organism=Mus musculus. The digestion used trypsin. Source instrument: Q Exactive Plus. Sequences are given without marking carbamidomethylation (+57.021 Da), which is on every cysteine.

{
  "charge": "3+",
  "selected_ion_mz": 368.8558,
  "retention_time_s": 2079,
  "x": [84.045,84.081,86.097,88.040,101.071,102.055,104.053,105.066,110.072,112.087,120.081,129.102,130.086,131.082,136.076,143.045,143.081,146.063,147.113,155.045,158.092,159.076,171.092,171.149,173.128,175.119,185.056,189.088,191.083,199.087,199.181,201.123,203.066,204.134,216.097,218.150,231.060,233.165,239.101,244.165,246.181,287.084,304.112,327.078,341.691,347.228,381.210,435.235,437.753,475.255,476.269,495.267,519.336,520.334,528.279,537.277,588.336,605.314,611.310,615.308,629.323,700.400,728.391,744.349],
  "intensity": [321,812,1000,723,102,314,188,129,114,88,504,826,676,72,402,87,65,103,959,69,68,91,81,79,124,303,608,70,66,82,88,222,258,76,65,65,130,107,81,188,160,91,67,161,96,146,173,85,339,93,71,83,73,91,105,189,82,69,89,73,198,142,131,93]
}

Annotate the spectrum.
147.113 is y1 +K, 246.181 is y2 +V, 347.228 is y3 +T, 476.269 is y4 +E, 605.314 is y5 +E, 381.210 is y6 2+ +R, 437.753 is y7 2+ +L, 495.267 is y8 2+ +D, 231.060 is b2 +DD, 129.102 is y1-H2O, 130.086 is y1-NH3, 88.040 is a1, 203.066 is a2, 528.279 is LREE internal, 84.045 is E-H2O immonium, 84.081 is K-NH3 immonium, 86.097 is L/I immonium, 102.055 is E immonium, 112.087 is R-NH3 immonium

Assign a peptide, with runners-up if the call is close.
DDLREETVK
Estimated probability: 0.99
Other contenders: -